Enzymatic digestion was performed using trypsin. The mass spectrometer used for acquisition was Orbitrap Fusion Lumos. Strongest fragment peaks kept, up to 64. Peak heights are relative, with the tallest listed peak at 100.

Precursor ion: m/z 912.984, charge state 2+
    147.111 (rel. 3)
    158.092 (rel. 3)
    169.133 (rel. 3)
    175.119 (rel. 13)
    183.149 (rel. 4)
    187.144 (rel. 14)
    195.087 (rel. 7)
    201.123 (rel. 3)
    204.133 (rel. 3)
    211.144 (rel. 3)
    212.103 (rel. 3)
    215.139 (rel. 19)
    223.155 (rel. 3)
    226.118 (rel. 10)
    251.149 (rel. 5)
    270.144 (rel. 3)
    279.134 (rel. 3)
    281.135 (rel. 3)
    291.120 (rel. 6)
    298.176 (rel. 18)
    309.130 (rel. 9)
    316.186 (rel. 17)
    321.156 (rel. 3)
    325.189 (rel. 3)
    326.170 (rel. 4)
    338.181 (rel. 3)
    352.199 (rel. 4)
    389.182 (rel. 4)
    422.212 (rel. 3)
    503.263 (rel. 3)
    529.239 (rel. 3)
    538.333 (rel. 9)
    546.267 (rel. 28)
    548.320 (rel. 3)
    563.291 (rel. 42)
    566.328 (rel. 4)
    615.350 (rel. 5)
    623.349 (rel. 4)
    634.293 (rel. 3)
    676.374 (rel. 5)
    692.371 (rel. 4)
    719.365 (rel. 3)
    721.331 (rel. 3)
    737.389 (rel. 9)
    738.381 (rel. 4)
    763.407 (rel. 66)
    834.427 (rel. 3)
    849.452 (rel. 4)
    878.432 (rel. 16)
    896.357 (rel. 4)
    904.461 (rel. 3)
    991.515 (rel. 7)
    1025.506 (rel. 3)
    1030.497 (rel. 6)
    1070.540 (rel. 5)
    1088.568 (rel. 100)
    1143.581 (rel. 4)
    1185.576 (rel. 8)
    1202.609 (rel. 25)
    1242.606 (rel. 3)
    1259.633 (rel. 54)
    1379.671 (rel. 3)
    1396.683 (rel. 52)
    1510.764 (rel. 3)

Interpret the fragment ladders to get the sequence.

The precursor at m/z 912.984, charge 2+, has a neutral mass of 1823.953 Da.

The y ions, taken from the C-terminus, build up from water plus a proton (19.018):
y1 175.119: +156.101 = R
y2 338.181: +163.062 = Y
y4 563.291: +225.110 = a mass that would fit P + Q
y5 676.374: +113.083 = L/I
y6 763.407: +87.033 = S
y7 878.432: +115.025 = D
y8 991.515: +113.083 = L/I
y9 1088.568: +97.053 = P
y10 1202.609: +114.041 = N
y11 1259.633: +57.024 = G
y12 1396.683: +137.050 = H
Delta mass, final y ion to intact peptide (MH+): 428.28 = residues not identified by this step

b ladder, read from the N-terminal end, beginning with a proton (1.007):
b2 215.139: +214.132 = a mass that would fit L/I + T
b3 316.186: +101.047 = T
b5 566.328: +250.142 = a mass that would fit H + L/I
b6 623.349: +57.021 = G
b7 737.389: +114.040 = N

Across the two ladders, b 316.186 to the complement of y 1396.683: 113.10 = L/I

Together the steps give [gap 214.132]TLHGNPLDSL[gap 225.110]YR, with each open stretch written as its mass. Any L could be I.

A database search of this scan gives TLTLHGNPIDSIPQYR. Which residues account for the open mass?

214.132 = TL (calculated 214.132)
225.110 = PQ (calculated 225.111)
Whole peptide: calculated 1823.953 Da, measured 1823.953.

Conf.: 99%
Peak labels: 158.092 is y1-NH3, 175.119 is y1, 183.149 is int. PI-CO, 187.144 is a2, 195.087 is int. HG, 201.123 is int. SI, 211.144 is int. PI, 212.103 is int. NP, 215.139 is b2, 223.155 is int. LH-CO, 226.118 is int. PQ, 251.149 is int. LH, 298.176 is b3-H2O, 309.130 is int. HGN, 316.186 is b3, 321.156 is y2-NH3, 326.170 is int. PID, 338.181 is y2, 352.199 is int. TLH, 389.182 is int. PQY, 422.212 is int. LHGN, 538.333 is a5, 546.267 is y4-NH3, 548.320 is b5-H2O, 563.291 is y4, 566.328 is b5, 623.349 is b6, 676.374 is y5, 737.389 is b7, 763.407 is y6, 878.432 is y7, 904.461 is precursor-NH3++, 991.515 is y8, 1088.568 is y9, 1185.576 is y10-NH3, 1202.609 is y10, 1242.606 is y11-NH3, 1259.633 is y11, 1379.671 is y12-NH3, 1396.683 is y12